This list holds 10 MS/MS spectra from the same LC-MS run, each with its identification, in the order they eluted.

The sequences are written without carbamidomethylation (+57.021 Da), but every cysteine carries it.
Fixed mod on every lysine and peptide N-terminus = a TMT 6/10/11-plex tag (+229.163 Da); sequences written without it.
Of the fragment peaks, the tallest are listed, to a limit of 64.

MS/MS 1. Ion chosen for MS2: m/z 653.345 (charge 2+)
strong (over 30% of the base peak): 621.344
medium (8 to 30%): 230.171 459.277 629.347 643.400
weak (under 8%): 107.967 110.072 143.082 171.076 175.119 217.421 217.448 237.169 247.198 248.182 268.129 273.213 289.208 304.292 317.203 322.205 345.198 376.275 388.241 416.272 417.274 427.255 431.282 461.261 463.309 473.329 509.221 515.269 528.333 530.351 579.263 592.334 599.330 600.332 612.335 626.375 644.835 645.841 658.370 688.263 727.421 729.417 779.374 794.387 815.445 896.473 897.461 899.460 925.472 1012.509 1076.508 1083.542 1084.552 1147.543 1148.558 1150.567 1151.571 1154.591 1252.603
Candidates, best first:
1. SM(+15.99)DTYSK: fairly confident
Share of listed intensity explained: 49%
Organism: Rattus norvegicus
Order not fixed by the main ion series: M2-D3
Marked peaks:
230.171 whole tag
289.208 a1
317.203 b1
376.275 y1
463.309 y2
515.269 b3-CH4SO
579.263 b3
621.344 precursor-CH4SO^2
626.375 y3
644.835 precursor-NH3^2
727.421 y4
779.374 b5-CH4SO

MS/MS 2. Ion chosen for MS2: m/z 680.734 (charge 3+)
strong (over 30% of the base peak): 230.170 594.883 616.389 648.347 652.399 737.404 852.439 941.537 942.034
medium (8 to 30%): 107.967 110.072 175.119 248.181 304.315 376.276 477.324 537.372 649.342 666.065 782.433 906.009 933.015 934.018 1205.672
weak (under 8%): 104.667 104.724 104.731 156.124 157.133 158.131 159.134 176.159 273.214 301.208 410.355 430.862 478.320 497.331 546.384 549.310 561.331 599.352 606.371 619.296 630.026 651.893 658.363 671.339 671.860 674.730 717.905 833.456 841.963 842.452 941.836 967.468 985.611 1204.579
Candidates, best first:
1. KKEDDMETK: confident
Share of listed intensity explained: 38%
Organism: Rattus norvegicus
Order not fixed by the main ion series: K1-E3
Marked peaks:
230.170 whole tag
376.276 y1
477.324 y2
537.372 b3^2
594.883 b4^2
606.371 y3
652.399 b5^2
674.730 precursor-H2O^3
717.905 b6^2
737.404 y4
782.433 b7^2
852.439 y5
967.468 y6

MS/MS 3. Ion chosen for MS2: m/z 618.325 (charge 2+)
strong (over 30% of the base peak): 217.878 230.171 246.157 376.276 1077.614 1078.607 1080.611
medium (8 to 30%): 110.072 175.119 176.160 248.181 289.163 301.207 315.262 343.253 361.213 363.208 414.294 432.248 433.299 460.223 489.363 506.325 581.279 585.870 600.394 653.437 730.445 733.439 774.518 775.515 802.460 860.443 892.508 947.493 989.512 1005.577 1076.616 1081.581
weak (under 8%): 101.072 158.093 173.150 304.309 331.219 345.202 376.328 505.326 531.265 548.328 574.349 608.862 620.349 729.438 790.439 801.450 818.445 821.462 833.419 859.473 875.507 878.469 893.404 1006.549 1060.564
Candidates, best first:
1. LMLCAENR: fairly confident
Share of listed intensity explained: 19%
Organism: Rattus norvegicus
Order not fixed by the main ion series: M2-A5
Marked peaks:
158.093 y1-NH3
175.119 y1
230.171 whole tag
289.163 y2
315.262 a1
343.253 b1
818.445 b5
893.404 y7
947.493 b6

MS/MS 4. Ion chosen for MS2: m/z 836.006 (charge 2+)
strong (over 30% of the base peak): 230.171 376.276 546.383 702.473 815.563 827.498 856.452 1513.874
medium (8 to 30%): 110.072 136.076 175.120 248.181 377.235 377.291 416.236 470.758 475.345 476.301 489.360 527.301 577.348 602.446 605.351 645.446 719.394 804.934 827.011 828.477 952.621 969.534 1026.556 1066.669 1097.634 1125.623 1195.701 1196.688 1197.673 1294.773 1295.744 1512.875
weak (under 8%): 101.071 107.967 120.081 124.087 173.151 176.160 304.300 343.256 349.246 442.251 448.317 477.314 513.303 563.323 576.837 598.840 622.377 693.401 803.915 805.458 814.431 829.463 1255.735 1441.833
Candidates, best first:
1. FVENHLGVAVK: confident
Share of listed intensity explained: 68%
Organism: Rattus norvegicus
Order not fixed by the main ion series: none
Marked peaks:
110.072 immonium H
120.081 immonium F
230.171 whole tag
349.246 a1
376.276 y1
377.235 b1
448.317 a2
475.345 y2
476.301 b2
546.383 y3
563.323 b8^2
577.348 a3
598.840 b9^2
605.351 b3
645.446 y4
702.473 y5
719.394 b4
815.563 y6
827.011 precursor-H2O^2
827.498 precursor-NH3^2
856.452 b5
952.621 y7
969.534 b6
1026.556 b7
1066.669 y8
1097.634 a8
1125.623 b8
1195.701 y9
1294.773 y10
1295.744 b10

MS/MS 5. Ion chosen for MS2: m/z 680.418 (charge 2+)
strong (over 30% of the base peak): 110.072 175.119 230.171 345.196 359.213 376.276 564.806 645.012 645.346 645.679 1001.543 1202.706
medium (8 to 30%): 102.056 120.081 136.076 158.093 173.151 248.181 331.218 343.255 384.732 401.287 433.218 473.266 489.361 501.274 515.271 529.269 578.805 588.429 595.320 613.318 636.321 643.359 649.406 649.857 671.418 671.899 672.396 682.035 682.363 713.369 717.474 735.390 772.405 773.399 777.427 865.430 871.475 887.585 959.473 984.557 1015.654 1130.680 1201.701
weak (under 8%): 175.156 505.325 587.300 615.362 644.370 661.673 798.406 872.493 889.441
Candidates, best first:
1. DQGLEVLK: confident
Share of listed intensity explained: 27%
Organism: Rattus norvegicus
Order not fixed by the main ion series: G3-L4
Marked peaks:
102.056 immonium E
230.171 whole tag
345.196 b1
376.276 y1
489.361 y2
588.429 y3
643.359 b4
671.418 precursor-H2O^2
671.899 precursor-NH3^2
672.396 precursor-NH3^2 iso1
717.474 y4
772.405 b5
871.475 b6
887.585 y6
984.557 b7

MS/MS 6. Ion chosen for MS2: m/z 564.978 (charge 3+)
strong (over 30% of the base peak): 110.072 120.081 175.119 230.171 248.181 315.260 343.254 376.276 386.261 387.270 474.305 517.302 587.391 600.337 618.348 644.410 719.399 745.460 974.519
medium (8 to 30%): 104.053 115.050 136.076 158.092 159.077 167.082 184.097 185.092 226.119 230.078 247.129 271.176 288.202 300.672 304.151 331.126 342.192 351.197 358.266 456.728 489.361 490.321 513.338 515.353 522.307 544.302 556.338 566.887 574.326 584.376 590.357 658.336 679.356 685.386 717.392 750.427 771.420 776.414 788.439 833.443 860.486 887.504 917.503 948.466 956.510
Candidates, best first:
1. GVMTTGGDTGLSVIR: confident
Share of listed intensity explained: 57%
Organism: Rattus norvegicus
Order not fixed by the main ion series: G1-V2
Marked peaks:
104.053 immonium M
115.050 internal-GG
158.092 y1-NH3
159.077 internal-TG
175.119 y1
230.078 internal-GGD
230.171 whole tag
271.176 y2-NH3
288.202 y2
331.126 internal-TGGD
358.266 a2
386.261 b2
387.270 y3
474.305 y4
517.302 b3
587.391 y5
590.357 a4
600.337 b4-H2O
618.348 b4
644.410 y6
719.399 b5
745.460 y7
776.414 b6
833.443 b7
860.486 y8
917.503 y9
948.466 b8
956.510 y10-H2O
974.519 y10

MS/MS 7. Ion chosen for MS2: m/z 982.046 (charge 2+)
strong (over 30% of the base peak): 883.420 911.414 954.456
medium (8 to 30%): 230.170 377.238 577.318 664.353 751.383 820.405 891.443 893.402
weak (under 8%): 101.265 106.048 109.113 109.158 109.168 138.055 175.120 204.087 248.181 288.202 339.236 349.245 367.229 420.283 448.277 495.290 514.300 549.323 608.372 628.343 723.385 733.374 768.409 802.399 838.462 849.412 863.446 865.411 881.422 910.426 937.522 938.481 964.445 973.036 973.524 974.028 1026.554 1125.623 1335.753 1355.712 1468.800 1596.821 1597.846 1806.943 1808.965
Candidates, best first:
1. HQLTEVGLLDNPELR: fairly confident
Share of listed intensity explained: 14%
Organism: Rattus norvegicus
Order not fixed by the main ion series: T4-E5, G7-D10, P12-E13
Marked peaks:
175.120 y1
230.170 whole tag
288.202 y2
339.236 a1
367.229 b1
495.290 b2
514.300 y4
608.372 b3
628.343 y5
838.462 b5
937.522 b6
973.036 precursor-H2O^2
973.524 precursor-NH3^2
974.028 precursor-NH3^2 iso1
1026.554 y9
1125.623 y10
1335.753 b10
1355.712 y12
1468.800 y13

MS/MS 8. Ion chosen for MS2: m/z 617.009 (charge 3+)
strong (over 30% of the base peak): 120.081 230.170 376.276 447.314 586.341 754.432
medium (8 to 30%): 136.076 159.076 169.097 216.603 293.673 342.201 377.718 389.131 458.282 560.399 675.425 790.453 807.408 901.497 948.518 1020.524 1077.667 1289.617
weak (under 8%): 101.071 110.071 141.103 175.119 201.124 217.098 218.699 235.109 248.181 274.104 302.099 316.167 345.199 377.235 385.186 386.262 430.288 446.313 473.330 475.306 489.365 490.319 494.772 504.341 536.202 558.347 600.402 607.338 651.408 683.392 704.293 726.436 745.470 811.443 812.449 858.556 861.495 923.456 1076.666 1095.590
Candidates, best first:
1. DIQPAFSADDIAK: confident
Share of listed intensity explained: 72%
Organism: Rattus norvegicus
Order not fixed by the main ion series: none
Marked peaks:
101.071 immonium Q
120.081 immonium F
141.103 internal-PA-CO
159.076 internal-SA
169.097 internal-PA
217.098 internal-FS-H2O
230.170 whole tag
235.109 internal-FS
274.104 internal-SAD
302.099 internal-ADD
316.167 internal-PAF
345.199 b1
376.276 y1
389.131 internal-SADD
430.288 a2
447.314 y2
458.282 b2
558.347 a3
560.399 y3
586.341 b3
675.425 y4
683.392 b4
726.436 a5
754.432 b5
790.453 y5
861.495 y6
901.497 b6
948.518 y7
1095.590 y8
1289.617 b10

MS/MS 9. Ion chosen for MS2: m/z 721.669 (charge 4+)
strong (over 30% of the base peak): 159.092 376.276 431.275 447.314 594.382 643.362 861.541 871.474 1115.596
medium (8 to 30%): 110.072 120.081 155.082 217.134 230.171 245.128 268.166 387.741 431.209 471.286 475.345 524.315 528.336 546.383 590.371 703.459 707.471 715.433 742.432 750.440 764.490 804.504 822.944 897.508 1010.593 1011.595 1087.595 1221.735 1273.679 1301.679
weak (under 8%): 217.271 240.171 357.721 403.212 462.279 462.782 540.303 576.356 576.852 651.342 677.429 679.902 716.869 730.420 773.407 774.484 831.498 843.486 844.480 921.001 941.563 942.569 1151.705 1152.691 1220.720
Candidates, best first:
1. QDPEAVTPLDHLVPVVLGPMGLK: fairly confident
Share of listed intensity explained: 20%
Order not fixed by the main ion series: Q1-H11, V16-L17, G21-L22
Marked peaks:
110.072 immonium H
230.171 whole tag
376.276 y1
387.741 y5^2
546.383 y3
677.429 y4
716.869 b11^2
773.407 b12^2
774.484 y5
822.944 b13^2
831.498 y6
871.474 b14^2
921.001 b15^2

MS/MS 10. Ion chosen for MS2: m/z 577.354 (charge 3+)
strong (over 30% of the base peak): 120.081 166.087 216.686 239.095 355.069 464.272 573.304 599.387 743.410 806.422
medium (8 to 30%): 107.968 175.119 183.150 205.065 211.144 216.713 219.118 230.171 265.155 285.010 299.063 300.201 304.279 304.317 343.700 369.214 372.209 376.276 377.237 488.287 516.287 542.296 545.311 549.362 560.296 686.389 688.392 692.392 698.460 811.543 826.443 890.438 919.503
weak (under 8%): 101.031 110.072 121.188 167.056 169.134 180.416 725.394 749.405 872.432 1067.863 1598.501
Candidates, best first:
1. ISDFNLIVPILTR: confident
Share of listed intensity explained: 24%
Organism: Rattus norvegicus
Order not fixed by the main ion series: I1-D3, P9-T12
Marked peaks:
120.081 immonium F
175.119 y1
230.171 whole tag
300.201 y5^2
488.287 internal-FNLI
545.311 b3
599.387 y5
692.392 b4
698.460 y6
806.422 b5
811.543 y7
919.503 b6

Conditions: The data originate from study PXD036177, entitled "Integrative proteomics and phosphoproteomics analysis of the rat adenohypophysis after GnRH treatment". The specimen is from Rattus norvegicus. Experimental condition: material: adenohypophysis; multiplexed conditions: negative control and GnRH (gonadorelin) treated. Digestion: trypsin. Note that the data were acquired on Q Exactive HF with HCD fragmentation.